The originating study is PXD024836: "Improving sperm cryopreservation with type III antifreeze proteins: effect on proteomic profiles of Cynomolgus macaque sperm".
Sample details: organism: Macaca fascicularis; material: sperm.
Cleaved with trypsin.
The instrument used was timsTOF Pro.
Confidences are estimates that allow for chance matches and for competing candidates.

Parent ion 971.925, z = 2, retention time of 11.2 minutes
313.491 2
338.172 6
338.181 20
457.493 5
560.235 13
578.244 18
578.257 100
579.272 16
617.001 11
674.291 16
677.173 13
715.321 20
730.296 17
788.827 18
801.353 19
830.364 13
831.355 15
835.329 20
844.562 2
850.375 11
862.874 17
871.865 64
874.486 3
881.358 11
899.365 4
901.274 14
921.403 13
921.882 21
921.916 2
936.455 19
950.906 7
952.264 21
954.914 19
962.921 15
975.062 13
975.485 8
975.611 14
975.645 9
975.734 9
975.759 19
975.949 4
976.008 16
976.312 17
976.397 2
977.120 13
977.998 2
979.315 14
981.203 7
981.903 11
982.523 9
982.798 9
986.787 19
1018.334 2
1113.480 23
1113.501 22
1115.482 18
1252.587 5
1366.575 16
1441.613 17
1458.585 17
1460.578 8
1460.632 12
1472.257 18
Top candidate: TVHFETDTYRDPSC(+57.02)SK
Probability: 90%
PTMs: carbamidomethylation on C14
Calculated monoisotopic mass: 1941.8527 Da
Observed mass: 1941.835 Da
Order not shown by the fragments: F4-D7, T8-D11, P12-K16
Annotated peaks: 578.257 y5, 1113.501 y9, 871.865 y14(2+), 921.403 y15(2+), 338.181 b3, 830.364 b7, 862.874 y14-H2O(2+), 674.291 b11-H2O(2+), 962.921 p-H2O(2+)